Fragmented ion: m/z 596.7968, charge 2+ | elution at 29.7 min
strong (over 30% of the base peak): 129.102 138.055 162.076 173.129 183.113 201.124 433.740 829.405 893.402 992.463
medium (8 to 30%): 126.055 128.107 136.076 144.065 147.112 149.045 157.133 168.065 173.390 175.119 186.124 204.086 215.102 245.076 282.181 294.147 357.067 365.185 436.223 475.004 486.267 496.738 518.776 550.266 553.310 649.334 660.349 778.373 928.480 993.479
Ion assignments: 129.10: y1-H2O, 147.11: y1, 173.13: a2, 183.11: b2-H2O, 201.12: b2, 215.10: internal VD, 245.08: internal DE, 282.18: b3-H2O, 294.15: y2, 365.19: y3, 436.22: y4, 486.27: y5-CH4SO, 496.74: y9^2, 550.27: y5, 649.33: y6, 778.37: y7, 829.41: y8-CH4SO, 893.40: y8, 992.46: y9
Best candidate: VTVDEVNAAM[Oxidation]K [0.99]
PTMs: oxidation on M10 | Bonds covered: 9 of 10 | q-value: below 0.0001 | Order taken from the database: V1-T2

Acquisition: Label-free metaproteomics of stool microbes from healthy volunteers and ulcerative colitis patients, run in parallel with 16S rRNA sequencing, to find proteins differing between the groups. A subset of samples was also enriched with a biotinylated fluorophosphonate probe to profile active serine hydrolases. Conditions of this sample: organism: human gut microbiota; material: fecal microbes (stool). The peptides come from proteins digested with trypsin. How were the spectra acquired? On Orbitrap Fusion, using HCD.